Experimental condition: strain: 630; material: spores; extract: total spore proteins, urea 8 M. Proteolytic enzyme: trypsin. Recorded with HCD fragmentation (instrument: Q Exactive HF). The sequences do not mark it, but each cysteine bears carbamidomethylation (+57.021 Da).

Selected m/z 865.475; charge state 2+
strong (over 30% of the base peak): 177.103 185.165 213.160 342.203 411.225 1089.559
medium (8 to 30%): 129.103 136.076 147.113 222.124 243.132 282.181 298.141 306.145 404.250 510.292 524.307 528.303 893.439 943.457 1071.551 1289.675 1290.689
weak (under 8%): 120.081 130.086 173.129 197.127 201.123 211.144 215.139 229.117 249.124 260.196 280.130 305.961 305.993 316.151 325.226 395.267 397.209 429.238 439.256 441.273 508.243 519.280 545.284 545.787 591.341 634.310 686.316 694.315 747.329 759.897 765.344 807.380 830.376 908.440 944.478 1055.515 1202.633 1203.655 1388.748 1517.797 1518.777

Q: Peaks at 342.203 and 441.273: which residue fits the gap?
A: The match is valine (V): gap 99.070, residue mass 99.068.

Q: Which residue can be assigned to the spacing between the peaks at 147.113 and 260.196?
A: They sit 113.083 apart, and that matches leucine or isoleucine (L/I) (residue mass 113.084).

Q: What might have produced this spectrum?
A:
- VIEVSIPVKMDDGSIK (confidence 0.99)

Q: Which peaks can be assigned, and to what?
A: y1-H2O+ at 129.103, y1-NH3+ at 130.086, y1+ at 147.113, int(SI-CO) at 173.129, a2+ at 185.165, int(PV) at 197.127, int(SI) at 201.123, int(IP) at 211.144, b2+ at 213.160, int(IE-CO) at 215.139, int(EV) at 229.117, int(IE) at 243.132, y2+ at 260.196, int(EVS-H2O) at 298.141, int(EVS) at 316.151, int(PVK) at 325.226, b3+ at 342.203, y4+ at 404.250, b4+ at 441.273, b5-H2O+ at 510.292, y5+ at 519.280, b5+ at 528.303, y10++ at 545.284, y6+ at 634.310, int(PVKMDD) at 686.316, y7-H2O+ at 747.329, y7+ at 765.344, y8+ at 893.439, y10-H2O+ at 1071.551, y10+ at 1089.559, y11+ at 1202.633, y12+ at 1289.675, y12+ 13C at 1290.689, y13+ at 1388.748, y14+ at 1517.797

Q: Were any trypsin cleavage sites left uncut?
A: 1 in total, after K9.

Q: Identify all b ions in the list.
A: b2, b3, b4 and b5.

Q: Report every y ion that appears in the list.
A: y1, y2, y4, y5, y6, y7, y8, y10, y11, y12, y13 and y14.

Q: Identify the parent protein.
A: NAD-specific glutamate dehydrogenase (gluD, P27346), residues 39 to 54 (other genes whose proteins hold it: 1).